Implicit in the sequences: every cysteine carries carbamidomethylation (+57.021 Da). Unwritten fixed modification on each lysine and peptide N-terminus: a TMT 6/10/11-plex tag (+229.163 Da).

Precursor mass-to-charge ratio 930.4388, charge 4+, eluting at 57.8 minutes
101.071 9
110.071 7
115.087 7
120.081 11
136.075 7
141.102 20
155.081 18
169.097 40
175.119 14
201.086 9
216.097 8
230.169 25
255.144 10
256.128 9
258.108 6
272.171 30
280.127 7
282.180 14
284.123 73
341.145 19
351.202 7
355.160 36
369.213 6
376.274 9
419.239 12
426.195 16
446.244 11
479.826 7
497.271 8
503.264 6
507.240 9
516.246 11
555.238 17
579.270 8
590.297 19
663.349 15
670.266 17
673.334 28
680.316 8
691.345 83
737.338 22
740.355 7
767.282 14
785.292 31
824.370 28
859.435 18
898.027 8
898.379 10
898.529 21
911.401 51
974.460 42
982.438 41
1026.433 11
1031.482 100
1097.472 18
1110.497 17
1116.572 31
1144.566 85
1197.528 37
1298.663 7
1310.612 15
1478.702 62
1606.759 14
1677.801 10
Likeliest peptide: SEGSTPADGLPGEAAEDDLAGAPALSQASSGTCFPR
Certainty: 0.99
Mods: only the fixed ones | Molecular formula: C152[13C]4H245N42[15N]O60S | Matched intensity: 84% | Bond coverage: 23 of 35 | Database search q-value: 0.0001 | Protein: SURP and G-patch domain-containing protein 2 (SUGP2, Q8IX01) | Species: Homo sapiens
Interpreted peaks: 1031.482 (b9), 1144.566 (b10), 691.345 (b5), 284.123 (PAD internal), 1478.702 (y14), 911.401 (y8), 974.460 (b8), 982.438 (y9), 169.097 (PA internal), 1197.528 (y11), 355.160 (PGEA internal), 1116.572 (a10), 272.171 (y2), 673.334 (b5-H2O), 824.370 (y7), 230.169 (tag ion), 737.338 (y6), 141.102 (PA-CO internal), 341.145 (PADG internal), 590.297 (b4), 155.081 (PG internal), 859.435 (b7), 1110.497 (y10), 555.238 (PGEAAE internal), 426.195 (PGEAA internal), 1310.612 (y12), 663.349 (a5), 175.119 (y1), 282.180 (PAL internal), 1606.759 (y16), 419.239 (y3), 446.244 (b2), 120.081 (immonium F), 255.144 (y2-NH3), 1677.801 (y17), 101.071 (immonium Q), 201.086 (EA internal), 579.270 (y4), 680.316 (y5), 216.097 (SQ internal), 497.271 (PALSQ internal), 258.108 (GEA internal), 503.264 (b3), 369.213 (PALS internal)

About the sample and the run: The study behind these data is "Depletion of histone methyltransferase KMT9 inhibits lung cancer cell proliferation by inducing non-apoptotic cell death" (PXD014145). The specimen is from Homo sapiens. Cells lysed in RapiGest/HEPES, reduced (DTT), alkylated (iodoacetamide), two-step trypsin digestion, iST desalting, TMT-10plex labelling, high-pH reversed-phase fractionation; nanoLC C18 on Q Exactive Plus, DDA top-10. The sample: strain: A549; material: cells; time: 3 days after transfection; medium: DMEM with 10% fetal calf serum; mixed conditions: siControl and siKMT9alpha knock-down, 4 replicates each. Digestion enzyme: trypsin. Precursors were fragmented using HCD.